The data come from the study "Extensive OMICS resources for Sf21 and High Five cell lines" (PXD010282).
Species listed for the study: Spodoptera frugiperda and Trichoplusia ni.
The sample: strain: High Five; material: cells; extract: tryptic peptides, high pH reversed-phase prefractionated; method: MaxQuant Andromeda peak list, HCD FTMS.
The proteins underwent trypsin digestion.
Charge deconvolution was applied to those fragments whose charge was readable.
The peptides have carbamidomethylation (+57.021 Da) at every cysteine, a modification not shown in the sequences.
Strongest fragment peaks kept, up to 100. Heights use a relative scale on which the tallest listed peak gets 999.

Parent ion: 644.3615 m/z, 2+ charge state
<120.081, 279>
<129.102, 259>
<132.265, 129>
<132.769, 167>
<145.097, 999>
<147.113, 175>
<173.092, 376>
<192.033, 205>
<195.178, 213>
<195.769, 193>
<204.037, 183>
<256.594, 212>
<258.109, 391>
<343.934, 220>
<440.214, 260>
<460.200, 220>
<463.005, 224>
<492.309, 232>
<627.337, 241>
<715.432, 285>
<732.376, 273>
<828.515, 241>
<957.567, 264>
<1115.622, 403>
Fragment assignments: 147.113 = y1 +K, 715.432 = y6, 828.515 = y7 +I, 957.567 = y8 +E, 1115.622 = y10 +GT, 173.092 = b2 +TA, 460.200 = b5 +GTE, 129.102 = y1-H2O, 145.097 = a2
Peptide: TAGTEILDLLNK
Estimated probability: 0.90
PTMs: none
Monoisotopic mass: 1286.7082 Da
Precursor error: +0.2 ppm
Matched intensity: 48%
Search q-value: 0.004
Organism: Trichoplusia ni
Measured neutral mass: 1286.708 Da
Order taken from the database: T1-A2, G3-T4, L7-N11